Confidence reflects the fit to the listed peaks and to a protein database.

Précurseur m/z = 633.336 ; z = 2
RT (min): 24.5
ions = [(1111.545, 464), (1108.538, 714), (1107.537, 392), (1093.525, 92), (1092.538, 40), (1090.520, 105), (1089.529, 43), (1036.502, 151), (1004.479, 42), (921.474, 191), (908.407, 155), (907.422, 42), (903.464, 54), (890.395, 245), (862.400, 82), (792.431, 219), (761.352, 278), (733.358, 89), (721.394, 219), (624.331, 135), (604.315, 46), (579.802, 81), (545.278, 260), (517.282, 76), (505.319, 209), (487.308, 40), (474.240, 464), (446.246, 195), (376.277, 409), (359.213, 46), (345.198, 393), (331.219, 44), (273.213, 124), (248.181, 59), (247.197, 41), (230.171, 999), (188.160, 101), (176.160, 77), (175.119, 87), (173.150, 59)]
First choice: (tmt)-DEASEEK(tmt) - very high, 98%
Molecular formula: C47[13C]8H90N10[15N]2O21
Backbone bonds with an ion: 5 of 6
Protein match: Microtubule-associated protein 1A (Map1a, Q9QYR6)
Location: 1513-1519
Fragment matches:
230.171 cleaved tag
345.198 b1
376.277 y1
446.246 a2
474.240 b2
487.308 y2-H2O
505.319 y2
517.282 a3
545.278 b3
624.331 p-H2O^2+
721.394 y4
733.358 a5
761.352 b5
792.431 y5
862.400 a6
890.395 b6
903.464 y6-H2O
921.474 y6

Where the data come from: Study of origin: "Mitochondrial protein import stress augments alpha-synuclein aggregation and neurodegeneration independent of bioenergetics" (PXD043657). Origin (species): Mus musculus. Sample details: material: spinal cord, Triton X-100 insoluble fraction; extract: 0.5% Triton X-100 insoluble fraction. Digestion of the proteins employed trypsin. The mass spectrometer used for acquisition was Orbitrap Fusion Lumos.